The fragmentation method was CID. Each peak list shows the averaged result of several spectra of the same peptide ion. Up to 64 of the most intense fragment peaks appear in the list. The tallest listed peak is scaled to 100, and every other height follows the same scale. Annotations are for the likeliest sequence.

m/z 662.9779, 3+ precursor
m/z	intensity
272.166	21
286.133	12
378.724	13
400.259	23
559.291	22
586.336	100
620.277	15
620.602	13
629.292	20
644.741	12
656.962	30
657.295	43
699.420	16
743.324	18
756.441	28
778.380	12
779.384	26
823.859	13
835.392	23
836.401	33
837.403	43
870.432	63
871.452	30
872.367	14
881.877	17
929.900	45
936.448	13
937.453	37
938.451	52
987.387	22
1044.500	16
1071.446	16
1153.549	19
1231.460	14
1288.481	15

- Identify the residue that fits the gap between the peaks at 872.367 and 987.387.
  With a residue mass of 115.027, aspartate (D) matches the gap of 115.020.

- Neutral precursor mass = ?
  It is 1985.912 Da, since (m/z − 1.00728) × 3 gives that value.

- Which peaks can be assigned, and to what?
  586.34 -> y4 | 929.90 -> y15^2 | 657.30 -> precursor-NH3^3 | 656.96 -> precursor-H2O^3 | 871.45 -> y7 | 756.44 -> y6 | 400.26 -> y3 | 987.39 -> b8 | 272.17 -> y2 | 743.32 -> b6 | 699.42 -> y5 | 1288.48 -> b11 | 620.28 -> y15^3 | 872.37 -> b7 | 1231.46 -> b10 | 823.86 -> y13^2 | 378.72 -> y6^2 | 620.60 -> y15^3 M+1 | 644.74 -> b11^2 | 286.13 -> int. DGI

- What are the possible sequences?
  KPDTWDEDEDGIWKPR 99%